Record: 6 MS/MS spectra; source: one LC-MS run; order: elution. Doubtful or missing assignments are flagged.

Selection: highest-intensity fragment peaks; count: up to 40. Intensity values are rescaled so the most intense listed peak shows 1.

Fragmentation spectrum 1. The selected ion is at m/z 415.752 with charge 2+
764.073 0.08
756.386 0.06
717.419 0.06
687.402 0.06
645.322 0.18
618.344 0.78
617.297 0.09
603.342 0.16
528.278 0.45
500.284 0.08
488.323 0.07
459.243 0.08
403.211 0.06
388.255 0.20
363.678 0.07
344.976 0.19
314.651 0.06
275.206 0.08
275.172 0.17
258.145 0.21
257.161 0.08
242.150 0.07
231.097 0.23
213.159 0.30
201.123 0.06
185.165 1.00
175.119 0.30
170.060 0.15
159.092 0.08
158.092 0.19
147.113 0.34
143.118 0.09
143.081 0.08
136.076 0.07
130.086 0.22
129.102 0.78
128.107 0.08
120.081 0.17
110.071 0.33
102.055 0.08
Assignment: LVTEIQK, very strong, 99%
Identified fragments:
764.073 0.08 (?)
756.386 0.06 (?)
717.419 0.06 (y6)
687.402 0.06 (?)
645.322 0.18 (?)
618.344 0.78 (y5)
617.297 0.09 (?)
603.342 0.16 (?)
528.278 0.45 (?)
500.284 0.08 (?)
488.323 0.07 (?)
459.243 0.08 (?)
403.211 0.06 (?)
388.255 0.20 (y3)
363.678 0.07 (?)
344.976 0.19 (?)
314.651 0.06 (?)
275.206 0.08 (?)
275.172 0.17 (y2)
258.145 0.21 (y2-NH3)
257.161 0.08 (y2-H2O)
242.150 0.07 (internal IQ)
231.097 0.23 (internal TE)
213.159 0.30 (b2)
201.123 0.06 (internal VT)
185.165 1.00 (a2)
175.119 0.30 (?)
170.060 0.15 (?)
159.092 0.08 (?)
158.092 0.19 (?)
147.113 0.34 (y1)
143.118 0.09 (?)
143.081 0.08 (?)
136.076 0.07 (?)
130.086 0.22 (y1-NH3)
129.102 0.78 (y1-H2O)
128.107 0.08 (?)
120.081 0.17 (?)
110.071 0.33 (?)
102.055 0.08 (immonium E)

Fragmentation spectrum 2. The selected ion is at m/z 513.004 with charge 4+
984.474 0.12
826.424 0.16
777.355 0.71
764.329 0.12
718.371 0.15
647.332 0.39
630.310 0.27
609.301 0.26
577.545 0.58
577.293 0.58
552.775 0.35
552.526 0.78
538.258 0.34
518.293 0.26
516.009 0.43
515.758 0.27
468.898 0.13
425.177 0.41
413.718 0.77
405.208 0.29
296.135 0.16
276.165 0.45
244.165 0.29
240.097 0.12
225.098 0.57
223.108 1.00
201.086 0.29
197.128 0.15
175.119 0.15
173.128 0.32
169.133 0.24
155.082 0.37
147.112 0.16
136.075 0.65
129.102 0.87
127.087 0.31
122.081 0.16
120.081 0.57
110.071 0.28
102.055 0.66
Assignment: SHAEIAEQAKHEAEIETR, very strong, 99%
Identified fragments:
984.474 0.12 (y8)
826.424 0.16 (?)
777.355 0.71 (?)
764.329 0.12 (?)
718.371 0.15 (y6)
647.332 0.39 (y5)
630.310 0.27 (y5-NH3)
609.301 0.26 (b6)
577.545 0.58 (?)
577.293 0.58 (?)
552.775 0.35 (?)
552.526 0.78 (?)
538.258 0.34 (b5)
518.293 0.26 (y4)
516.009 0.43 (?)
515.758 0.27 (?)
468.898 0.13 (?)
425.177 0.41 (b4)
413.718 0.77 (?)
405.208 0.29 (y3)
296.135 0.16 (b3)
276.165 0.45 (y2)
244.165 0.29 (?)
240.097 0.12 (?)
225.098 0.57 (b2)
223.108 1.00 (?)
201.086 0.29 (?)
197.128 0.15 (?)
175.119 0.15 (y1)
173.128 0.32 (?)
169.133 0.24 (?)
155.082 0.37 (?)
147.112 0.16 (?)
136.075 0.65 (?)
129.102 0.87 (?)
127.087 0.31 (?)
122.081 0.16 (?)
120.081 0.57 (?)
110.071 0.28 (immonium H)
102.055 0.66 (immonium E)

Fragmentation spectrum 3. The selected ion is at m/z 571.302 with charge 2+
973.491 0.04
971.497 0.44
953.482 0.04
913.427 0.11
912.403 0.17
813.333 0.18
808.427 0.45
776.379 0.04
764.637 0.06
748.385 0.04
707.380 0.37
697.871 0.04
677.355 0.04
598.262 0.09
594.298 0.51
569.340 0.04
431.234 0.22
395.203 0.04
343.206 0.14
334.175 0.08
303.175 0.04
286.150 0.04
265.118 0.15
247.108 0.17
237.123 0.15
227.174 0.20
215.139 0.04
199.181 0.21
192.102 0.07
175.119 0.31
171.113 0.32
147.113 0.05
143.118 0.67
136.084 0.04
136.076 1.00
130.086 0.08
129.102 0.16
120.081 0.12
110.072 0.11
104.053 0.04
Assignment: AVYTLYQQR, very strong, 99%
Identified fragments:
973.491 0.04 (?)
971.497 0.44 (y7)
953.482 0.04 (y7-H2O)
913.427 0.11 (?)
912.403 0.17 (?)
813.333 0.18 (?)
808.427 0.45 (y6)
776.379 0.04 (?)
764.637 0.06 (?)
748.385 0.04 (?)
707.380 0.37 (y5)
697.871 0.04 (?)
677.355 0.04 (?)
598.262 0.09 (?)
594.298 0.51 (y4)
569.340 0.04 (?)
431.234 0.22 (y3)
395.203 0.04 (?)
343.206 0.14 (?)
334.175 0.08 (b3)
303.175 0.04 (y2)
286.150 0.04 (y2-NH3)
265.118 0.15 (internal YT)
247.108 0.17 (internal YT-H2O)
237.123 0.15 (internal YT-CO)
227.174 0.20 (?)
215.139 0.04 (internal TL)
199.181 0.21 (?)
192.102 0.07 (?)
175.119 0.31 (y1)
171.113 0.32 (b2)
147.113 0.05 (?)
143.118 0.67 (a2)
136.084 0.04 (?)
136.076 1.00 (immonium Y)
130.086 0.08 (?)
129.102 0.16 (?)
120.081 0.12 (?)
110.072 0.11 (?)
104.053 0.04 (?)

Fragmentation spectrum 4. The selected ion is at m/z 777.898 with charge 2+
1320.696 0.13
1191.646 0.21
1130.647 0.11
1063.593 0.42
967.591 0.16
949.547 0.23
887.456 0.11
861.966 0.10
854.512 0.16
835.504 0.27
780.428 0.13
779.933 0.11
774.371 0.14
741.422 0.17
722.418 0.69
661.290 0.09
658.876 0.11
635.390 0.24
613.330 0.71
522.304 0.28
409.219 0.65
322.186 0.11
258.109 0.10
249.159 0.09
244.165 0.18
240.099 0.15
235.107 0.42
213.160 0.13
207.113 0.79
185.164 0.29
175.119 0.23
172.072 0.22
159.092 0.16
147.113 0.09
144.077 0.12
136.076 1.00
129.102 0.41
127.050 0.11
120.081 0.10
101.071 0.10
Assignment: AYEQNNLSLISFR, very strong, 99%
Identified fragments:
1320.696 0.13 (y11)
1191.646 0.21 (y10)
1130.647 0.11 (?)
1063.593 0.42 (y9)
967.591 0.16 (?)
949.547 0.23 (y8)
887.456 0.11 (?)
861.966 0.10 (?)
854.512 0.16 (?)
835.504 0.27 (y7)
780.428 0.13 (?)
779.933 0.11 (?)
774.371 0.14 (?)
741.422 0.17 (?)
722.418 0.69 (y6)
661.290 0.09 (?)
658.876 0.11 (?)
635.390 0.24 (y5)
613.330 0.71 (?)
522.304 0.28 (y4)
409.219 0.65 (y3)
322.186 0.11 (y2)
258.109 0.10 (internal EQ)
249.159 0.09 (?)
244.165 0.18 (?)
240.099 0.15 (internal EQ-H2O)
235.107 0.42 (b2)
213.160 0.13 (?)
207.113 0.79 (a2)
185.164 0.29 (?)
175.119 0.23 (y1)
172.072 0.22 (?)
159.092 0.16 (?)
147.113 0.09 (?)
144.077 0.12 (?)
136.076 1.00 (immonium Y)
129.102 0.41 (?)
127.050 0.11 (?)
120.081 0.10 (immonium F)
101.071 0.10 (immonium Q)

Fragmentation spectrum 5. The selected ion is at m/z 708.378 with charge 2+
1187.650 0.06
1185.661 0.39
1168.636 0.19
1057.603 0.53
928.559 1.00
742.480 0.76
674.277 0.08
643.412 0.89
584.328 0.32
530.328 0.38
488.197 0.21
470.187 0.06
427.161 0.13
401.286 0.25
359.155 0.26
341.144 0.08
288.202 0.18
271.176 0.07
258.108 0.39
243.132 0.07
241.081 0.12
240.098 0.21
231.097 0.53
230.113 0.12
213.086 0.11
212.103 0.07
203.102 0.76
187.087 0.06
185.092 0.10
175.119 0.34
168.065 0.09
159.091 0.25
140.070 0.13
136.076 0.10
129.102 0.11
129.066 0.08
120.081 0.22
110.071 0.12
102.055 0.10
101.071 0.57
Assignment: TEQEWVLEILR, very strong, 99%
Identified fragments:
1187.650 0.06 (?)
1185.661 0.39 (y9)
1168.636 0.19 (y9-NH3)
1057.603 0.53 (y8)
928.559 1.00 (y7)
742.480 0.76 (y6)
674.277 0.08 (b5)
643.412 0.89 (y5)
584.328 0.32 (y9-H2O++)
530.328 0.38 (y4)
488.197 0.21 (b4)
470.187 0.06 (b4-H2O)
427.161 0.13 (?)
401.286 0.25 (y3)
359.155 0.26 (b3)
341.144 0.08 (b3-H2O)
288.202 0.18 (y2)
271.176 0.07 (y2-NH3)
258.108 0.39 (internal EQ)
243.132 0.07 (internal LE)
241.081 0.12 (?)
240.098 0.21 (internal EQ-H2O)
231.097 0.53 (b2)
230.113 0.12 (internal EQ-CO)
213.086 0.11 (b2-H2O)
212.103 0.07 (?)
203.102 0.76 (a2)
187.087 0.06 (?)
185.092 0.10 (?)
175.119 0.34 (y1)
168.065 0.09 (?)
159.091 0.25 (immonium W)
140.070 0.13 (?)
136.076 0.10 (?)
129.102 0.11 (?)
129.066 0.08 (?)
120.081 0.22 (?)
110.071 0.12 (?)
102.055 0.10 (immonium E)
101.071 0.57 (immonium Q)

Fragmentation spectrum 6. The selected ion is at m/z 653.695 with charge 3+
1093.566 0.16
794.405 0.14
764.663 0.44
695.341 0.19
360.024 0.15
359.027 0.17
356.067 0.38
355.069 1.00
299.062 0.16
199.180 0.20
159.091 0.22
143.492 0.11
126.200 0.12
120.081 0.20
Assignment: ILPDLNTVIWVWQSFK, weak, 60%
Identified fragments:
1093.566 0.16 (y8)
794.405 0.14 (y6)
764.663 0.44 (?)
695.341 0.19 (y5)
360.024 0.15 (?)
359.027 0.17 (?)
356.067 0.38 (?)
355.069 1.00 (?)
299.062 0.16 (?)
199.180 0.20 (a2)
159.091 0.22 (immonium W)
143.492 0.11 (?)
126.200 0.12 (?)
120.081 0.20 (immonium F)

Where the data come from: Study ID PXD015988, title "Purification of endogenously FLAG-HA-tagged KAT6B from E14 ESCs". Sample origin: Mus musculus. Experimental condition: strain: E14 embryonic stem cells; material: nuclear extract; genotype: endogenous N-terminal FLAG-HA-tagged Kat6b; treatment: FLAG affinity purification, bait KAT6B; extract: anti-FLAG pull-down eluate, in-gel trypsin digest. The digestion used trypsin. Fragmentation: HCD; instrument: Orbitrap Fusion Lumos.